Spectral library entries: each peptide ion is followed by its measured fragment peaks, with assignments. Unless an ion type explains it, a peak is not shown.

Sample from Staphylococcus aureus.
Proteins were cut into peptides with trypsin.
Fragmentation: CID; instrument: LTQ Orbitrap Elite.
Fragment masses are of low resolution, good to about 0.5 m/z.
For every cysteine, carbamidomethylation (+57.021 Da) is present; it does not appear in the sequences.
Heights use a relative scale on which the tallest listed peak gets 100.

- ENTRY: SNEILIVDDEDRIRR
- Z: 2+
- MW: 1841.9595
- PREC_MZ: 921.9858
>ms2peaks
913.12 ... 100 p-H2O++
844.16 ... 21 y6
884.50 ... 14 b8
941.40 ... 14 y7-H2O
1650.94 ... 8 b14-H2O
959.48 ... 8 y7
1651.97 ... 6 b14-H2O isotope
885.58 ... 6 b8 isotope
670.44 ... 5 b6
600.37 ... 5 y4
1669.04 ... 5 b14
769.57 ... 5 b7
557.39 ... 4 b5
END
Est. probability: 0.99

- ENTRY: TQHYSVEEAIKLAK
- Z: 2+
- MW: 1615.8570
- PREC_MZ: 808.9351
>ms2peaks
694.66 ... 100 y12++
1087.81 ... 32 y10
772.67 ... 26 y7
799.98 ... 22 p-H2O++
1387.82 ... 18 y12
530.18 ... 17 b4
1088.73 ... 16 y10 isotope
1250.80 ... 13 y11
1158.63 ... 12 b10
698.44 ... 11 b6-H2O
END
Est. probability: 0.99